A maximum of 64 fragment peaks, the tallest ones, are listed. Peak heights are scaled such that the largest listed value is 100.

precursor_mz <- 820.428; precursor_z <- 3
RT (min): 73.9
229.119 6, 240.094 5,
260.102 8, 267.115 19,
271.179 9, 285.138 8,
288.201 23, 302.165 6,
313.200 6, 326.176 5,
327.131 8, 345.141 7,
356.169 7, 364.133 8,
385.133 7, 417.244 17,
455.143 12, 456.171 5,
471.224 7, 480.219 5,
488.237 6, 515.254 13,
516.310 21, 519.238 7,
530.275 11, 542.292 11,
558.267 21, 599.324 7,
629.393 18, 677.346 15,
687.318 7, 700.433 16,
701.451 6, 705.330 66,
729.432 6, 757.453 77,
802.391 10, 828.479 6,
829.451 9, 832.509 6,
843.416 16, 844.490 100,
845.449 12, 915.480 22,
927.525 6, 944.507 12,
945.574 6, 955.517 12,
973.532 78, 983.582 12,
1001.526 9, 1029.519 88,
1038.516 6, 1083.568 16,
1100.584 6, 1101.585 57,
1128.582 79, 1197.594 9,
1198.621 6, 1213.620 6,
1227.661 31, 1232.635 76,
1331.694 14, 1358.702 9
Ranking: {"SVYAHFPINVVMQESGALVEIR": "99%"}
Elemental formula: C111H175N29O32S; Monoisotopic mass: 2458.2679 Da; Backbone bonds with an ion: 16 of 21; Order not fixed by the main ion series: S1-H5, I21-R22
Fragment assignments: [(229.12, "int VE"), (271.18, "y2-NH3"), (288.20, "y2"), (327.13, "int QES-H2O"), (345.14, "int QES"), (356.17, "int AHF"), (417.24, "y3"), (515.25, "b9++"), (516.31, "y4"), (519.24, "int YAHF"), (530.28, "a5"), (542.29, "y10-H2O++"), (558.27, "b5"), (629.39, "y5"), (687.32, "b6-H2O"), (700.43, "y6"), (705.33, "b6"), (757.45, "y7"), (802.39, "b7"), (829.45, "y15++"), (843.42, "b15-NH3++"), (844.49, "y8"), (915.48, "b8"), (955.52, "y9-H2O"), (973.53, "y9"), (1029.52, "b9"), (1083.57, "y10-H2O"), (1100.58, "a10"), (1101.59, "y10"), (1128.58, "b10"), (1227.66, "b11"), (1232.64, "y11"), (1331.69, "y12"), (1358.70, "b12")]

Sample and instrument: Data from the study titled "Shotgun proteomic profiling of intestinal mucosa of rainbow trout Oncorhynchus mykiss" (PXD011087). Sample species: Oncorhynchus mykiss. Sample conditions: material: posterior intestinal mucosa; treatment: Yersinia ruckeri biotype 1 (CSF007-82) bath exposure; time: 3 days post exposure; extract: FASP tryptic digest. The proteins had been digested by trypsin. Acquired on TripleTOF 5600.